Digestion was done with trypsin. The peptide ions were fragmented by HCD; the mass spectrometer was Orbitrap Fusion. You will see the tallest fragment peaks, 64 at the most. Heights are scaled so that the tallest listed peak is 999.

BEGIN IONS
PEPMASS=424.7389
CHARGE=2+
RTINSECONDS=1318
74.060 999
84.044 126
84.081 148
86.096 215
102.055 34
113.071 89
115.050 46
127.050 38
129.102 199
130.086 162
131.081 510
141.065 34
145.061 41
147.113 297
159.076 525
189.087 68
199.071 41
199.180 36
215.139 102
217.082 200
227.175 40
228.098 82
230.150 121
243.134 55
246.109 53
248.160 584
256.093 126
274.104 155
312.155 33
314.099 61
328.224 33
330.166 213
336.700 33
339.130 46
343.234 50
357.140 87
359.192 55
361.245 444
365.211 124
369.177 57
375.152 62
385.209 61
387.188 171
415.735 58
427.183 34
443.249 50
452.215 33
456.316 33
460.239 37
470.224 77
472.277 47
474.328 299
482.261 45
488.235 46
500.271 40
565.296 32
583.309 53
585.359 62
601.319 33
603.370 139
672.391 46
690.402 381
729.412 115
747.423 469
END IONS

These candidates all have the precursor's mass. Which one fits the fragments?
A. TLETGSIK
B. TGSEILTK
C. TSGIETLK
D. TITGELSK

B, i.e. TGSEILTK. The number of matched b and y ions is 3 for A, 12 for B, 8 for C and 3 for D.

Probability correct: 99%
Matched peaks:
74.060: a1
84.044: imm. E-H2O
84.081: imm. K-NH3
86.096: imm. L/I
102.055: imm. E
127.050: int. GS-H2O
129.102: y1-H2O
130.086: y1-NH3
131.081: a2
141.065: b2-H2O
145.061: int. GS
147.113: y1
159.076: b2
189.087: int. SE-CO
199.071: int. SE-H2O
199.180: int. IL-CO
215.139: int. LT
217.082: int. SE
227.175: int. IL
228.098: b3-H2O
230.150: y2-H2O
243.134: int. EI
246.109: b3
248.160: y2
256.093: int. GSE-H2O
274.104: int. GSE
312.155: int. SEI-H2O
328.224: int. ILT
330.166: int. SEI
336.700: y6-H2O^2+
343.234: y3-H2O
357.140: b4-H2O
361.245: y3
365.211: y7-H2O^2+
375.152: b4
387.188: int. GSEI
415.735: p-H2O^2+
443.249: int. SEIL
456.316: y4-H2O
460.239: a5
470.224: b5-H2O
474.328: y4
488.235: b5
583.309: b6-H2O
585.359: y5-H2O
601.319: b6
603.370: y5
672.391: y6-H2O
690.402: y6
729.412: y7-H2O
747.423: y7